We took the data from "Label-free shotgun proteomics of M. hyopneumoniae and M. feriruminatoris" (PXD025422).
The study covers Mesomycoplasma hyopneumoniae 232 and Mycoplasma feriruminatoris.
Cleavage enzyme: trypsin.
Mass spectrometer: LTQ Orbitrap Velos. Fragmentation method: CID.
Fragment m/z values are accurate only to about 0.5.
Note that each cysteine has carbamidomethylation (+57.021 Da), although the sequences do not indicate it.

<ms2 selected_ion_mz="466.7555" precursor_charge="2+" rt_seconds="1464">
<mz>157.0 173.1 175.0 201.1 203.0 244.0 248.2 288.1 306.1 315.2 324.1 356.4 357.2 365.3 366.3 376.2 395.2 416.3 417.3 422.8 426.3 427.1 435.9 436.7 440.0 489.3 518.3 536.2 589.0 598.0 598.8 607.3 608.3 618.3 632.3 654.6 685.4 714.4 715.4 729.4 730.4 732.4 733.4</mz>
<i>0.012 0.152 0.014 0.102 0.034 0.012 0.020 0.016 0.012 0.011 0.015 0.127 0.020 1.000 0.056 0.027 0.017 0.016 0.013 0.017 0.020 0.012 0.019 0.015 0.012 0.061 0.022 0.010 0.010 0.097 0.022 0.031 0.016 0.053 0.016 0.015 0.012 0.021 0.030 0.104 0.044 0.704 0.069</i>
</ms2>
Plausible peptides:
* TVNELQTK, 99%
Chemical formula: C39H69N11O15; Monoisotopic mass: 931.4975 Da; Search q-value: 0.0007; Measured neutral mass: 931.496 Da; Residues the ladder does not order: T1-V2, Q6-K8
Assigned peaks: 732.4 (y6) | 173.1 (a2) | 201.1 (b2) | 733.4 (y6+i) | 489.3 (y4) | 618.3 (y5) | 715.4 (y6-NH3) | 376.2 (y3) | 714.4 (y6-H2O)